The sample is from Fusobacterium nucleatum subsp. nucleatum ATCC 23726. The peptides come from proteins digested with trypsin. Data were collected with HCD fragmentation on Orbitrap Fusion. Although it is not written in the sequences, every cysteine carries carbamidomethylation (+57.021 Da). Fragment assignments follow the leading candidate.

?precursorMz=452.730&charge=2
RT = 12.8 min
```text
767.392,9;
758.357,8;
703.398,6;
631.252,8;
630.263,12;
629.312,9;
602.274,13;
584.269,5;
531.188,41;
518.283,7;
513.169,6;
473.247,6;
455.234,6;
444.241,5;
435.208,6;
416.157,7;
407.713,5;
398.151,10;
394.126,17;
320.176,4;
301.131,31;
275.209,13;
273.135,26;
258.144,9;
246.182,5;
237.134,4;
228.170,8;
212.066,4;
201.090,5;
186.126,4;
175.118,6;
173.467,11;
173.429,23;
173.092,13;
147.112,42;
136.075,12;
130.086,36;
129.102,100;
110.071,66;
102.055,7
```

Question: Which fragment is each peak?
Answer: y1 +K (147.112) | y2 +K (275.209) | y6 (767.392) | b2 +HY (301.131) | b3 +D (416.157) | b4 +D (531.188) | b5 +V (630.263) | b6 +K (758.357) | y1-H2O (129.102) | y1-NH3 (130.086) | b3-H2O (398.151) | b4-H2O (513.169) | a2 (273.135) | internal VK (228.170) | internal YDD (394.126) | imm. H (110.071) | imm. Y (136.075)

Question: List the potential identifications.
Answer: HYDDVKK
Confidence in the match: confident, 99%